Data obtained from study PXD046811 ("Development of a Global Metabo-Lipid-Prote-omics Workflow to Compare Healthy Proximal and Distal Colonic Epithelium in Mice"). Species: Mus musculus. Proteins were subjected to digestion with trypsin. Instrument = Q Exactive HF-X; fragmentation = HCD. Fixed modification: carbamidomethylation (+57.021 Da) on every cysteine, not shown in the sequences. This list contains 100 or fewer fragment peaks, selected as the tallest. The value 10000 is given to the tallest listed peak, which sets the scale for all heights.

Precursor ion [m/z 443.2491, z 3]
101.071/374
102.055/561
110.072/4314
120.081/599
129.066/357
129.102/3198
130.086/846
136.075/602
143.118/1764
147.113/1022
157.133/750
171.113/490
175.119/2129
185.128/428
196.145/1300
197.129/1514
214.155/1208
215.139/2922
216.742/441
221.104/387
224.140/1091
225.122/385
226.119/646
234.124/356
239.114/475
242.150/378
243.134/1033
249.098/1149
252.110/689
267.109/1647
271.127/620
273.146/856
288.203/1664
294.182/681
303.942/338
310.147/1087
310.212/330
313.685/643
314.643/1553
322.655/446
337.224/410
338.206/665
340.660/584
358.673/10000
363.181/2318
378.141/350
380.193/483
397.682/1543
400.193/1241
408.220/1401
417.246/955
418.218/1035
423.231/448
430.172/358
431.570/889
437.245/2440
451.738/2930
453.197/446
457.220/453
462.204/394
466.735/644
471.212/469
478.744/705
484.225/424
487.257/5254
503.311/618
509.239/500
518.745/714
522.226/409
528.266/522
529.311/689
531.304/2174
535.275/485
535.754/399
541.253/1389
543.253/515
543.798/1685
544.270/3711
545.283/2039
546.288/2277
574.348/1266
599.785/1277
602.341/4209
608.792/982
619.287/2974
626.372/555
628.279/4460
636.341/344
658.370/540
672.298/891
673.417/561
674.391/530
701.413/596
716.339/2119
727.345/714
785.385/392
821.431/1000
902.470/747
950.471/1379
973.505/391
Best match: QLIAGGNKEELR
ID confidence: very high
Calculated monoisotopic mass: 1326.7256 Da
Mass error: -0.1 ppm
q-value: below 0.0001
Taxon: Mus musculus
Precursor neutral mass: 1326.725 Da
Order taken from the database: Q1-L2, G6-K8
Assignments: 101.071: a1, 102.055: immonium E, 175.119: y1, 214.155: a2, 224.140: b2-H2O, 225.122: b2-NH3, 242.150: b2, 288.203: y2, 337.224: b3-H2O, 338.206: b3-NH3, 417.246: y3, 423.231: y7^2+, 437.245: precursor-H2O^3+, 451.738: y8^2+, 478.744: y9-NH3^2+, 487.257: y9^2+, 543.798: y10^2+, 546.288: y4, 636.341: b7-H2O, 902.470: y8, 973.505: y9